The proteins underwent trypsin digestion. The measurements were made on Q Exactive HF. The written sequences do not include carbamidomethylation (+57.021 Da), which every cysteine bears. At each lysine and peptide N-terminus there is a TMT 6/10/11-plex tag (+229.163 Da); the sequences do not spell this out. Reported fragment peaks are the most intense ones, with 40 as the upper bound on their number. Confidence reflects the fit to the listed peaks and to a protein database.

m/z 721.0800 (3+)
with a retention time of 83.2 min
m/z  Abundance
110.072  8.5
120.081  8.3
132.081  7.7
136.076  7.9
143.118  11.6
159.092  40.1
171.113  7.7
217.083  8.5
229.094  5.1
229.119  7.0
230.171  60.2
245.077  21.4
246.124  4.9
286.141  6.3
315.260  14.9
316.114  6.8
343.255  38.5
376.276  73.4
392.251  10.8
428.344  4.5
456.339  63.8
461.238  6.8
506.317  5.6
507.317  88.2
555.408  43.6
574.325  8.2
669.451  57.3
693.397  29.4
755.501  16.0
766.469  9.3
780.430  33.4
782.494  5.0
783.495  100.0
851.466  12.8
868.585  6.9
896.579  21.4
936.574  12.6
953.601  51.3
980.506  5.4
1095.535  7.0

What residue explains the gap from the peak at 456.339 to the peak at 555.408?
Taking the difference yields 99.069, in agreement with valine (V), residue mass 99.068.

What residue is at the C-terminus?
Lysine, symbol K.

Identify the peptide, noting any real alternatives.
IIVNNLGIDEASWMK
Match confidence: 0.99

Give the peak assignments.
  143.118 LG-CO internal
  159.092 Imm-W
  171.113 LG internal
  217.083 DE-CO internal
  229.094 NN internal
  229.119 ID internal
  230.171 tag ion
  245.077 DE internal
  286.141 GID internal
  315.260 a1
  316.114 DEA internal
  343.255 b1
  376.276 y1
  428.344 a2
  456.339 b2
  507.317 y2
  555.408 b3
  669.451 b4
  693.397 y3
  755.501 a5
  766.469 b5-NH3
  780.430 y4
  783.495 b5
  851.466 y5
  868.585 a6
  896.579 b6
  936.574 b7-NH3
  953.601 b7
  980.506 y6
  1095.535 y7

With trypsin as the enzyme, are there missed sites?
None were missed.

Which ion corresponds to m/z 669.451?
The m/z 669.451 peak is b4, meaning the first 4 residues (IIVN), charge 1+.